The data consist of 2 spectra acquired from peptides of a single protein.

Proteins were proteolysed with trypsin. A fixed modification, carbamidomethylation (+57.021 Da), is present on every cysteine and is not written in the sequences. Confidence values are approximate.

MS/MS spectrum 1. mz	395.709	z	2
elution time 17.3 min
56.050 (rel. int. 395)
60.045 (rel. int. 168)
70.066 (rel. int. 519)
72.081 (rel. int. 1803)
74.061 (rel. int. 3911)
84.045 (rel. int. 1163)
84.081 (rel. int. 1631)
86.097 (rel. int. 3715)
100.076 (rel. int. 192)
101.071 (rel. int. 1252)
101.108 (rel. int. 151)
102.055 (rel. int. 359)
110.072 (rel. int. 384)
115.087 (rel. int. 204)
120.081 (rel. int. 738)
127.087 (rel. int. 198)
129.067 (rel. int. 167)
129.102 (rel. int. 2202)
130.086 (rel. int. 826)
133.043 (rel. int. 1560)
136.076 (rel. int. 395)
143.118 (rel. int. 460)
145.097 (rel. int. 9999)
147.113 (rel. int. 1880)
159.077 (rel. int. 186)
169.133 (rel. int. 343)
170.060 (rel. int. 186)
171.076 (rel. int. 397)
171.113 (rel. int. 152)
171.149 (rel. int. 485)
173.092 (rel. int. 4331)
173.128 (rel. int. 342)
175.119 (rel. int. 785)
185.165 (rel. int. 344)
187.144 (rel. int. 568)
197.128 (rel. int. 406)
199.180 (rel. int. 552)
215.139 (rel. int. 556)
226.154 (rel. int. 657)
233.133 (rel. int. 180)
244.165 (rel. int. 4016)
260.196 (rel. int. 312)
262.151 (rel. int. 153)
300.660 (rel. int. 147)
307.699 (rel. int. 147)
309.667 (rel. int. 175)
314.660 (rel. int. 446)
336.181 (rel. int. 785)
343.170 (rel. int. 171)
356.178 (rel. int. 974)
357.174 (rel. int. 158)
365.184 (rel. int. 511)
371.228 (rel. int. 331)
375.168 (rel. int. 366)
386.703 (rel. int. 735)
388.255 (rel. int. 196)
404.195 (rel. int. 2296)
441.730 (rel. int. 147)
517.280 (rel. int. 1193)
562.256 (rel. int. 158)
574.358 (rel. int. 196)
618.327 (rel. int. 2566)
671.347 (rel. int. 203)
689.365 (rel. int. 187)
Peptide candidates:
1. TATLCPK: 0.99
Labelled peaks:
ion	m/z
imm(P)	70.066
a1+	74.061
imm(K-NH3)	84.081
imm(L/I)	86.097
imm(K)	101.108
y1-H2O+	129.102
y1-NH3+	130.086
imm(C(cam))	133.043
a2+	145.097
y1+	147.113
b2+	173.092
int. TL-CO	187.144
int. TL-H2O	197.128
int. TL	215.139
y2-H2O+	226.154
y2+	244.165
y5-H2O++	300.660
y5++	309.667
y6-H2O++	336.181
int. TLC	375.168
precursor-H2O++	386.703
y3+	404.195
y4+	517.280
y5+	618.327
y6-H2O+	671.347
y6+	689.365

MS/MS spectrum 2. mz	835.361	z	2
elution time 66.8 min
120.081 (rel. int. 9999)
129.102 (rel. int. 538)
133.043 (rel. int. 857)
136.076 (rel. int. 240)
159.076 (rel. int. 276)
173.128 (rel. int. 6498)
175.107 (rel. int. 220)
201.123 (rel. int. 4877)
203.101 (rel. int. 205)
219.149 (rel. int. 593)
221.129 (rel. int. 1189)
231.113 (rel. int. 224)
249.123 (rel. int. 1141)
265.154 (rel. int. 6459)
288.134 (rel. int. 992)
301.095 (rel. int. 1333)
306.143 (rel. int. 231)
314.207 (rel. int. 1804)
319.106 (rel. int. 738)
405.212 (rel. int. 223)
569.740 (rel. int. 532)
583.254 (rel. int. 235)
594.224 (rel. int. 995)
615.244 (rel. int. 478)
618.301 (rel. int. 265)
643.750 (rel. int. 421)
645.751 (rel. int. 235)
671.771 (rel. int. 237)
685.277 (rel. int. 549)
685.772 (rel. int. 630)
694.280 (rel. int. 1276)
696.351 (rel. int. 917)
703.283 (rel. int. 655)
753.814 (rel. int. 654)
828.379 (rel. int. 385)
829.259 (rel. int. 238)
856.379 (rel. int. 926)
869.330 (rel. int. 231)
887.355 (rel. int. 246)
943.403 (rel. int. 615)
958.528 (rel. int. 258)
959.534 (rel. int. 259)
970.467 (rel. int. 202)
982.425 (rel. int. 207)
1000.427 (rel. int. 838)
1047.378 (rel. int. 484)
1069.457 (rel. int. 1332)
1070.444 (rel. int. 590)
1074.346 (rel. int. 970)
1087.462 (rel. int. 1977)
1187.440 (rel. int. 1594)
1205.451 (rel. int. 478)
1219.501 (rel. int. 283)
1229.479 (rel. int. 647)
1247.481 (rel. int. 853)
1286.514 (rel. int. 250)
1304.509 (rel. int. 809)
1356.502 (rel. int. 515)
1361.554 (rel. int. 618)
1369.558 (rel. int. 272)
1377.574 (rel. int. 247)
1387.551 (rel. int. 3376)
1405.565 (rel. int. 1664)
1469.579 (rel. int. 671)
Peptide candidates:
1. TVLMNHCSGSCGTFV: 0.99
Labelled peaks:
ion	m/z
imm(F)	120.081
imm(C(cam))	133.043
int. GT	159.076
a2+	173.128
b2+	201.123
int. TF-CO	221.129
int. TF-H2O	231.113
int. TF	249.123
y2+	265.154
int. GTF-H2O	288.134
int. CGT-H2O	301.095
int. GTF	306.143
b3+	314.207
int. CGT	319.106
y4-H2O+	405.212
y5+	583.254
b11-H2O++	615.244
b12-H2O++	643.750
b13-H2O++	694.280
b6+	696.351
b13++	703.283
a7+	828.379
b7+	856.379
b8+	943.403
b9-H2O+	982.425
b9+	1000.427
b10-H2O+	1069.457
b10-NH3+	1070.444
b10+	1087.462
a11+	1219.501
b11-H2O+	1229.479
b11+	1247.481
b12-H2O+	1286.514
b12+	1304.509
y12+	1356.502
a13+	1377.574
b13-H2O+	1387.551
b13+	1405.565
y13+	1469.579

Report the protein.
Mucin-2 (MUC2, Q02817, Homo sapiens).